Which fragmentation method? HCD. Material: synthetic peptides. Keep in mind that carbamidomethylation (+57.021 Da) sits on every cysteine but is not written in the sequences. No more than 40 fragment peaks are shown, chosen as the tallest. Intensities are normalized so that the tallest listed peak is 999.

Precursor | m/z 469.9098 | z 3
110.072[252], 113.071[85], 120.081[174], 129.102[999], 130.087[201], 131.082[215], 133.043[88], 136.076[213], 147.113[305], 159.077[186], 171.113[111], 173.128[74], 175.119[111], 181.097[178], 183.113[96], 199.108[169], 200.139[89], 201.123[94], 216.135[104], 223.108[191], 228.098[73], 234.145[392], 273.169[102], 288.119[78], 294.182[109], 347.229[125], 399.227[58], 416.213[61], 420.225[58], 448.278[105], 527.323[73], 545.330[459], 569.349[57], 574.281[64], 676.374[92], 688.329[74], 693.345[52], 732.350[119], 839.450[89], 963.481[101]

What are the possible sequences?
1. ASSAKSAEMPTISK - very high

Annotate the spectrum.
129.102 y1-H2O; 545.330 y5; 234.145 y2; 147.113 y1; 131.082 a2; 130.087 y1-NH3; 159.077 b2; 181.097 internal-PT-H2O; 199.108 internal-PT; 347.229 y3; 732.350 b8; 171.113 internal-PT-CO; 448.278 y4; 216.135 y2-H2O; 273.169 y5^2; 963.481 y9; 183.113 internal-IS-H2O; 201.123 internal-IS; 676.374 y6; 200.139 internal-AK; 288.119 internal-SAE; 173.128 internal-IS-CO; 527.323 y5-H2O; 228.098 b3-H2O; 416.213 internal-KSAE; 399.227 internal-PTIS

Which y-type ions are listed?
y1, y2, y3, y4, y5, y6 and y9.